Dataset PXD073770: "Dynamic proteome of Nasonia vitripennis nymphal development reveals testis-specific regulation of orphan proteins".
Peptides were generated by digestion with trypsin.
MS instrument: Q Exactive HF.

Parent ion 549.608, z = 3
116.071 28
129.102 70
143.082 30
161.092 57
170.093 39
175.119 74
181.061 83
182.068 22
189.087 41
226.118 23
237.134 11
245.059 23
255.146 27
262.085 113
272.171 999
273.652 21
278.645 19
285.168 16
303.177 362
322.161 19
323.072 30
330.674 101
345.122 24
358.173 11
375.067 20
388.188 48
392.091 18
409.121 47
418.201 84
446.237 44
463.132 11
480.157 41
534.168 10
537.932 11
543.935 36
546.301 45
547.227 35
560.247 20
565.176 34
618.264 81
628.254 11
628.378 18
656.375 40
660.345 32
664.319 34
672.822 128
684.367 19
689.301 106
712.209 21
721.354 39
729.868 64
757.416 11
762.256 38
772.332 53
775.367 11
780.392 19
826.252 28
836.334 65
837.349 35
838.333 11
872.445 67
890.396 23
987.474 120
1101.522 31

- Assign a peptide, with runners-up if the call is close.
  STTRPLTDDNKDQR [high]

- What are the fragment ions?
  303.18 [y2] | 672.82 [b12(2+)] | 987.47 [b9] | 330.67 [y5(2+)] | 418.20 [y3] | 175.12 [y1] | 872.45 [b8] | 729.87 [y12(2+)] | 161.09 [a2] | 388.19 [y6(2+)] | 546.30 [y4] | 446.24 [b4] | 189.09 [b2] | 656.38 [b6] | 721.35 [y12-17(2+)] | 543.94 [prec-17(3+)] | 664.32 [b12-17(2+)] | 660.35 [y5] | 1101.52 [b10] | 890.40 [y7] | 273.65 [y4(2+)] | 780.39 [y13(2+)] | 322.16 [y5-17(2+)] | 628.38 [a6] | 285.17 [y2-18] | 757.42 [b7] | 775.37 [y6] | 358.17 [internal DNK]
Apparently also in the isolation window: NM[+15.9949]M[+15.9949]AAC[+57.0215]DPR [z=2] - 262.09 [b2] | 272.17 [y2] | 409.12 [b3] | 480.16 [b4] | 547.23 [y4] | 618.26 [y5] | 689.30 [y6] | 826.25 [b7] | 836.33 [y7]